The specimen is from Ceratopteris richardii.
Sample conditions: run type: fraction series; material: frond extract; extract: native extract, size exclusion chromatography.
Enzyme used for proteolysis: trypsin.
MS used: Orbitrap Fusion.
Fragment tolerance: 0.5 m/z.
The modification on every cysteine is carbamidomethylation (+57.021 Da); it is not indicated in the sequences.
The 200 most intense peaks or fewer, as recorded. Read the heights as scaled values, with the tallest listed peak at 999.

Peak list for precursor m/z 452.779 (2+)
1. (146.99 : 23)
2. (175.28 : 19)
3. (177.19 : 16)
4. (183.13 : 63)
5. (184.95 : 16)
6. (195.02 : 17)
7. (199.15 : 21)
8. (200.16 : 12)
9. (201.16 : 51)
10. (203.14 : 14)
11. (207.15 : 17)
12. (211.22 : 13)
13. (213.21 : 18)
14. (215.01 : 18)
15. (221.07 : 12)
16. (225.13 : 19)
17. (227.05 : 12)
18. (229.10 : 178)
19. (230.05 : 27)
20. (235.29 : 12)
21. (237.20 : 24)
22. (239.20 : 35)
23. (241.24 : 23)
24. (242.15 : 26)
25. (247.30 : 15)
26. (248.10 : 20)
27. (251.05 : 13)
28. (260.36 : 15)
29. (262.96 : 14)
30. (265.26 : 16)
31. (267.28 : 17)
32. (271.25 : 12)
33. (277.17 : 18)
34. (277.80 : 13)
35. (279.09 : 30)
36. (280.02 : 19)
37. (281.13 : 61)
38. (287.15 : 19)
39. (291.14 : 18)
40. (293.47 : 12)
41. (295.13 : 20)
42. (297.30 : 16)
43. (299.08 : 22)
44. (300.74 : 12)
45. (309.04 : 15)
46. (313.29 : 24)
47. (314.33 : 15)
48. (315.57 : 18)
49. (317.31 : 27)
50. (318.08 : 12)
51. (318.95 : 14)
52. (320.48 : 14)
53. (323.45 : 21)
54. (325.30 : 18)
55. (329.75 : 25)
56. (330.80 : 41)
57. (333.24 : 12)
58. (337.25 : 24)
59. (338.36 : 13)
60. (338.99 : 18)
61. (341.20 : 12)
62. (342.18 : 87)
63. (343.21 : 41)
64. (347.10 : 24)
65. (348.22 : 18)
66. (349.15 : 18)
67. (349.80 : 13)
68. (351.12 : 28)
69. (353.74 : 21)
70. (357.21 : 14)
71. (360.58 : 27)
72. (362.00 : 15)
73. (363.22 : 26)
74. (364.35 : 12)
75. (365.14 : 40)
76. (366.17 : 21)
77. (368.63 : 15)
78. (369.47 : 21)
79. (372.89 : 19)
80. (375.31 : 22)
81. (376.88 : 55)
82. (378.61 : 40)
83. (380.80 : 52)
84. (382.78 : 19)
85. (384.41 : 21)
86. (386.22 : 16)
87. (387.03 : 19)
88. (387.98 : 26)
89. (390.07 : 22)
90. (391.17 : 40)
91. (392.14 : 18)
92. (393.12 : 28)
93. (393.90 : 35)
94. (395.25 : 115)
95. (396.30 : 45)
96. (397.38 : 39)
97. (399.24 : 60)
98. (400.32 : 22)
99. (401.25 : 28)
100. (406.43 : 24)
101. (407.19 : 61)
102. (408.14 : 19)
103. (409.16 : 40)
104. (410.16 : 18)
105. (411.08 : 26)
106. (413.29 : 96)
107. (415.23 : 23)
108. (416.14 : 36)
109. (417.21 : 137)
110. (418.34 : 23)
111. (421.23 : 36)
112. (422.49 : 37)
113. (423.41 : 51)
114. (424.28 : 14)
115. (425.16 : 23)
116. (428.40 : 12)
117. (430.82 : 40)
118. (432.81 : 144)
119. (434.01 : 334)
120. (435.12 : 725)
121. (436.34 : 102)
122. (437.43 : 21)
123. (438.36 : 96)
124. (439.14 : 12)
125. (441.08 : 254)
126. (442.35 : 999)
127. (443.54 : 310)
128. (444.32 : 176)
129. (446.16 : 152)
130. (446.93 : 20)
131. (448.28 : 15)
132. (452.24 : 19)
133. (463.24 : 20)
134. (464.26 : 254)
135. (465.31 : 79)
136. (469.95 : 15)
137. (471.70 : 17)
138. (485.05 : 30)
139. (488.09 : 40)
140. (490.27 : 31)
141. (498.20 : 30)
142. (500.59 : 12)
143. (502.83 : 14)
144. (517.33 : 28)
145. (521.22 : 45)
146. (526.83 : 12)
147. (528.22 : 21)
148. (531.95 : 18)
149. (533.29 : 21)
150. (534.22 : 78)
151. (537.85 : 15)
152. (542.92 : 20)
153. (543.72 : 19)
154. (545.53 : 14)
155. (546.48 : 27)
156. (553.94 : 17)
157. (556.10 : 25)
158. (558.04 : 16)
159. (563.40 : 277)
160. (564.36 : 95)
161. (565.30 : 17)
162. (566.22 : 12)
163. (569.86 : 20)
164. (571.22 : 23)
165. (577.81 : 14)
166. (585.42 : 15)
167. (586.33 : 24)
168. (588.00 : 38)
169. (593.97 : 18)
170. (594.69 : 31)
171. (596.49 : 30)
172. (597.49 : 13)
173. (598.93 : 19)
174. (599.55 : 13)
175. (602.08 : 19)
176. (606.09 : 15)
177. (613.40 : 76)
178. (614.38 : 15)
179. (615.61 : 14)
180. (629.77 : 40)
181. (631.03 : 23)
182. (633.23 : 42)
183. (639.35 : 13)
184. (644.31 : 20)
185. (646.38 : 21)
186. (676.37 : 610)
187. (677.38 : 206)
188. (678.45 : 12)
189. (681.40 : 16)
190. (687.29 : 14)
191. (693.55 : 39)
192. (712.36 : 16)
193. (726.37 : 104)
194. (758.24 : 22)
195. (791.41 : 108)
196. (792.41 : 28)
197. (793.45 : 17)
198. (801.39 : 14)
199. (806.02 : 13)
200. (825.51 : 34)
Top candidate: LDLVGFLK
Estimated confidence: very high, 99%
Modifications: none; Calculated mass: 903.5430 Da; Backbone bonds with an ion: 6 of 7; Source protein: Beta-galactosidase (KP509_37G026600, A0A8T2Q7H1); Protein positions: 113-120; Protein's organism: Ceratopteris richardii; Neutral mass: 903.543 Da; Residues whose order the peaks leave open: F6-L7
Annotated peaks:
- y(1), 146.99
- y(3), 407.19
- y(4), 464.26
- y(5), 563.40
- y(6), 676.37
- y(7), 791.41
- b(2), 229.10
- b(3), 342.18
- b(5), 498.20
- y(2)-H2O, 242.15
- a(2), 201.16
- a(4), 413.29
- y(3) 13C, 408.14
- y(4) 13C, 465.31
- y(5) 13C, 564.36
- y(6) 13C, 677.38
- y(7) 13C, 792.41